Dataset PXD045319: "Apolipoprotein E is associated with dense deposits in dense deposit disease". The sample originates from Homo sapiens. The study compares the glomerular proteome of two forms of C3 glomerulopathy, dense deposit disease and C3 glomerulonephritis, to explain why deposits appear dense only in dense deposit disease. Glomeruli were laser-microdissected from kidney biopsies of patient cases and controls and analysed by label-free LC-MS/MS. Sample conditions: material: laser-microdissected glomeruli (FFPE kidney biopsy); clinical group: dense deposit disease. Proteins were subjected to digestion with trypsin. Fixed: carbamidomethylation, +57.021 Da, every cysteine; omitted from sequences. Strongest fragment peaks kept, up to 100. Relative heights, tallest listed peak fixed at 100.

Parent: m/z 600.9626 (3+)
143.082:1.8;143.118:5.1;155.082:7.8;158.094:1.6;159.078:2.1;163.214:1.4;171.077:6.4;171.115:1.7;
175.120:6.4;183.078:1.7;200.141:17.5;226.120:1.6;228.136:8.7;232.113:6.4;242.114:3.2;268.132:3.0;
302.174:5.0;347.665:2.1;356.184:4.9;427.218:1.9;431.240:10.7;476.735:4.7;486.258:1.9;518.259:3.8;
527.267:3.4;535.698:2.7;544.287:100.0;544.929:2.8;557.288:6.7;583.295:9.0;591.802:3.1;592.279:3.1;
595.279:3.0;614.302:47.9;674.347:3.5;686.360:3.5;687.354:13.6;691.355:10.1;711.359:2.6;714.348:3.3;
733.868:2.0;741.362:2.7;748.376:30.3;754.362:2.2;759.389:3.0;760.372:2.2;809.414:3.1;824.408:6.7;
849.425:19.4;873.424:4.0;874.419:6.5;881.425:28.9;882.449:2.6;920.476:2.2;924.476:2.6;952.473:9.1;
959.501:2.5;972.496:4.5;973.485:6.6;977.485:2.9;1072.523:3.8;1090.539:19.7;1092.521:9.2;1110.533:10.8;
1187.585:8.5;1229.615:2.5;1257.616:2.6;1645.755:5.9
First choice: GGRGTQGPP[+15.9949]GATGFPGSAGR [high, 90%]
Monoisotopic mass: 1799.8663 Da
Error: -0.2 ppm
Matched intensity: 70%
Bond coverage: 10 of 19
From protein: Collagen alpha-2(V) chain (COL5A2, P05997)
Protein positions: 897-916
Fragment matches: P[+15.9949]G-CO internal (143.082); GP internal (155.082); y1-NH3 (158.094); GT internal (159.078); P[+15.9949]G internal (171.077); y1 (175.120); P[+15.9949]GA internal (242.114); GPP[+15.9949] internal (268.132); b8-NH3^2 (347.665); b8^2 (356.184); b11^2 (476.735); b12-H2O^2 (518.259); b12^2 (527.267); y6 (544.287); b6 (557.288); b7 (614.302); y7 (691.355); b8 (711.359); y8 (748.376); b9 (824.408); y9 (849.425); b10 (881.425); y10 (920.476); b11 (952.473); y11 (977.485); y12-H2O (1072.523); y12 (1090.539); b13-H2O (1092.521); b13 (1110.533); y13 (1187.585); a14 (1229.615); b14 (1257.616)